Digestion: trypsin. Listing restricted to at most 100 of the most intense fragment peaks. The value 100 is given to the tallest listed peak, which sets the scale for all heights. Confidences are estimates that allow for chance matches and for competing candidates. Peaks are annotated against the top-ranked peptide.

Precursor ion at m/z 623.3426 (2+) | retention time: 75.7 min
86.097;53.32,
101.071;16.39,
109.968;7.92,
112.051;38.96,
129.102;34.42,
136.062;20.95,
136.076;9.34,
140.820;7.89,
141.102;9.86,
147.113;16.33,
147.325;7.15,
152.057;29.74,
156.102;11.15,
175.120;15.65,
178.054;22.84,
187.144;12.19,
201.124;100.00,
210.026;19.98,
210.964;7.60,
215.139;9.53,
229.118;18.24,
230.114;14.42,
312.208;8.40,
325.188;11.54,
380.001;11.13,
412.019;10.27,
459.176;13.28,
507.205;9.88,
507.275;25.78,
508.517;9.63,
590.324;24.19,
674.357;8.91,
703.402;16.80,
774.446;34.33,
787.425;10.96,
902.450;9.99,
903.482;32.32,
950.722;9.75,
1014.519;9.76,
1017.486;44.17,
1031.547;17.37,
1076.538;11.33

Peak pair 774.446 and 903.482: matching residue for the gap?
The two peaks differ by 129.036; this matches glutamate (E), residue mass 129.043.

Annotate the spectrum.
175.120 y1; 590.324 y5; 703.402 y6; 774.446 y7; 903.482 y8; 1031.547 y9; 215.139 b2; 1014.519 y9-NH3; 507.275 y9-H2O++; 325.188 b3-H2O; 187.144 a2; 86.097 L/I immonium; 101.071 Q immonium

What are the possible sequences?
ITQEAISNTLR
Match confidence: very strong

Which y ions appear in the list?
y1, y5, y6, y7, y8 and y9.

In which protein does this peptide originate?
Sensor protein VraS (vraS, Q7A2Q0), residues 256 to 266.

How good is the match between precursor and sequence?
Calculated m/z: 623.3435; error: -1.5 ppm.

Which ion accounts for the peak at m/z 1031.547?
The ion at m/z 1031.547 is y9, corresponding to the last 9 residues (QEAISNTLR), charge 1+.